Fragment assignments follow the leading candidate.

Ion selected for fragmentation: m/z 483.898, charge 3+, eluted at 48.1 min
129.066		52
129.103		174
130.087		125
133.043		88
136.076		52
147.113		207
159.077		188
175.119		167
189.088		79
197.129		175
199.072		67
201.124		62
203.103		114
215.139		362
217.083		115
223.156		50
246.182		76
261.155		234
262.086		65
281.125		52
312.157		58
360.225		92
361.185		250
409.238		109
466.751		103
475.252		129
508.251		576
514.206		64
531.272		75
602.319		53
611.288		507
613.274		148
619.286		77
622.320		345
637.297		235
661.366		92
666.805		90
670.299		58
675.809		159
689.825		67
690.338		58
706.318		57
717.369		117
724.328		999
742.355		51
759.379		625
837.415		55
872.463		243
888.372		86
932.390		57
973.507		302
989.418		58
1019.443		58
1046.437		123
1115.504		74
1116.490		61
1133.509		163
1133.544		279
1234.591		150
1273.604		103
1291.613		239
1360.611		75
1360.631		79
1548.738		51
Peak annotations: 129.103: y(1)-H2O, 130.087: y(1)-NH3, 133.043: Imm-C(cam), 147.113: y(1), 159.077: b(2), 246.182: y(2), 360.225: y(3), 475.252: y(4), 514.206: internal-HFDN, 622.320: y(5), 689.825: y(12) 2+, 742.355: y(6)-NH3, 759.379: y(6), 872.463: y(7), 973.507: y(8), 1133.544: y(9), 1234.591: y(10), 1273.604: y(11)-H2O, 1291.613: y(11), 1360.631: y(12)-H2O
Assignment: ASGTC(cam)TLHFDNVK (99%)
Modifications: carbamidomethylation on C5
Molecular formula: C61H96N18O21S
Calculated monoisotopic mass: 1448.6718 Da
Share of listed intensity explained: 36%
Backbone bonds with an ion: 12 of 12
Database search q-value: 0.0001

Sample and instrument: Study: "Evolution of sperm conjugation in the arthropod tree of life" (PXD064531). Recorded for this sample: organism: Cuerna striata; material: spermatostyles (pooled from several males); extract: SDS-PAGE gel slice, in-gel tryptic digest; fraction: gel slice 4. Proteolysis was carried out with trypsin. Instrument of acquisition: Orbitrap Fusion Lumos.